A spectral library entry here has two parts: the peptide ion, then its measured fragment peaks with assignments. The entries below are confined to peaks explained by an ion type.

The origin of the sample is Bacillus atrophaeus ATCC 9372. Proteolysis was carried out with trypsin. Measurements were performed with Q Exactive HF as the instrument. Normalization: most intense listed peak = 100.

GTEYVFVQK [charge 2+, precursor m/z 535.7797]
84.04 16.0 imm(E-H2O) / 84.08 17.7 imm(K-NH3) / 101.07 10.0 imm(Q) / 102.06 66.7 imm(E) /
120.08 19.6 imm(F) / 129.10 25.7 y1-H2O / 130.09 16.3 y1-NH3 / 131.08 60.9 a2 /
136.08 23.9 imm(Y) / 141.07 68.4 b2-H2O / 147.11 32.0 y1 / 159.08 47.1 b2 /
203.10 6.2 internal TE-CO / 219.15 17.0 internal VF-CO / 228.13 13.8 internal VQ / 231.10 5.2 internal TE /
235.14 7.0 internal YV-CO / 247.14 19.3 internal VF / 257.16 26.5 y2-H2O / 258.14 37.2 y2-NH3 /
263.14 15.1 internal YV / 265.12 15.4 internal EY-CO / 270.11 58.6 b3-H2O / 275.17 43.6 y2 /
288.12 18.8 b3 / 293.11 15.0 internal EY / 374.24 36.7 y3 / 375.20 11.9 internal FVQ /
410.21 17.9 internal YVF / 433.17 8.4 b4-H2O / 509.27 7.9 internal YVFV / 521.31 100.0 y4 /
526.78 8.8 parent-H2O++ / 527.27 6.0 parent-NH3++ / 539.25 9.1 internal EYVF / 620.38 55.2 y5 /
783.44 59.0 y6 / 894.47 5.3 y7-H2O / 912.48 28.9 y7
Reliability: secure